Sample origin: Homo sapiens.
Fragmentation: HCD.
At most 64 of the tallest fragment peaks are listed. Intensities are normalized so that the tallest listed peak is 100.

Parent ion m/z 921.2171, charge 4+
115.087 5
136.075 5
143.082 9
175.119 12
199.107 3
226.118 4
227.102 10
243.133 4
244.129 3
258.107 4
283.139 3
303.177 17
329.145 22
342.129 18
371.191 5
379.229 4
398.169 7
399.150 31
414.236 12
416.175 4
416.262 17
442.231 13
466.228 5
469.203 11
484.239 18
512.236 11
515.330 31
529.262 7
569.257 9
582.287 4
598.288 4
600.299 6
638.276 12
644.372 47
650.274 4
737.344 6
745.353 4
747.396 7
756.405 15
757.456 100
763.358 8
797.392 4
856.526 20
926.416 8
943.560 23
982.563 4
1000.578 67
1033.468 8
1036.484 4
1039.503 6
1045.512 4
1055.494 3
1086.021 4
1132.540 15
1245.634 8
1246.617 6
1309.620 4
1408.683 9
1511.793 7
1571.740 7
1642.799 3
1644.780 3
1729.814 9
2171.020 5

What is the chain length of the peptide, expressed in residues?
Number of residues: 34.

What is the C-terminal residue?
Residue: arginine (R).

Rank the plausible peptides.
1. AAADISAYYISTFNFDHALVPEDGIGSVIEVLQR [99%]

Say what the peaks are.
757.456 -> y6, 1000.578 -> y9, 644.372 -> y5, 515.330 -> y4, 399.150 -> int PEDG, 943.560 -> y8, 329.145 -> b4, 856.526 -> y7, 342.129 -> int PED, 416.262 -> y3, 303.177 -> y2, 756.405 -> y14++, 442.231 -> b5, 414.236 -> a5, 175.119 -> y1, 512.236 -> int PEDGI, 227.102 -> int PE, 143.082 -> b2, 569.257 -> int PEDGIG, 763.358 -> b8, 926.416 -> b9, 529.262 -> b6, 398.169 -> int AYY, 747.396 -> y14-H2O++, 1511.793 -> y14, 600.299 -> b7, 1039.503 -> b10, 371.191 -> int AADI, 115.087 -> a2, 2171.020 -> b20, 136.075 -> immonium Y, 258.107 -> int AAD, 1086.021 -> b20++, 982.563 -> y9-H2O, 582.287 -> b7-H2O, 379.229 -> y6++, 226.118 -> int GSV-H2O, 745.353 -> b8-H2O, 1036.484 -> b19++, 243.133 -> int IE, 199.107 -> int PE-CO, 244.129 -> int GSV